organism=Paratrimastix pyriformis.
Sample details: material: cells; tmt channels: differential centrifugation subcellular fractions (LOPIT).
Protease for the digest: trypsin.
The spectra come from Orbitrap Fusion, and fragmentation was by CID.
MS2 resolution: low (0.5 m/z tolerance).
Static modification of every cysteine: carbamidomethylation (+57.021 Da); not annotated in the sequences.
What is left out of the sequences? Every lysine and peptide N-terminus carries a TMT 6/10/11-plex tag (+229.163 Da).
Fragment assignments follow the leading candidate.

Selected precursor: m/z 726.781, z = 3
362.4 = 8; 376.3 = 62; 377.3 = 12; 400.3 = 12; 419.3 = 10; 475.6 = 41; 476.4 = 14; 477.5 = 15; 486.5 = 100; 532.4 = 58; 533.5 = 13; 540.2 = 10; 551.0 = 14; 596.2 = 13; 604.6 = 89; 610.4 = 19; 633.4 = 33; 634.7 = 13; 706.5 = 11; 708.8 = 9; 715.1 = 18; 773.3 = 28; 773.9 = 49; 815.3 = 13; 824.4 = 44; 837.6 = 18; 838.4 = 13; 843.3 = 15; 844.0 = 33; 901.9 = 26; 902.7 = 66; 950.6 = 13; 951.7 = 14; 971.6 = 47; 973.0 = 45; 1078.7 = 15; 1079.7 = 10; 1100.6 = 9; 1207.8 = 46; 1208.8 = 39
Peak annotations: [(376.3, "y1+"), (532.4, "y3+"), (633.4, "y4+"), (971.6, "y7+"), (486.5, "y7++"), (1100.6, "y8+"), (551.0, "y8++"), (400.3, "b2+"), (610.4, "b4+"), (362.4, "b5++"), (837.6, "b6+"), (419.3, "b6++"), (950.6, "b7+"), (1078.7, "b8+"), (540.2, "b8++"), (1207.8, "b9+"), (604.6, "b9++"), (773.9, "b12++"), (824.4, "b13++"), (377.3, "y1+ isotope"), (533.5, "y3+ isotope"), (1079.7, "b8+ isotope"), (1208.8, "b9+ isotope")]
Top candidate: VAPLLNLQEPQLTGVK 0.99
Modifications: only the fixed ones
Formula: C94[13C]8H174N22[15N]2O27
Monoisotopic mass: 2177.3189 Da
Explained intensity: 65%
Bonds covered: 10 of 15
Protein match: Zinc finger MYND domain protein (PAPYR_1671, A0ABQ8US60)
Position in protein: 85-100
Neutral mass: 2177.321 Da
Order not shown by the fragments: V1-A2, P3-L4, P10-L12, G14-V15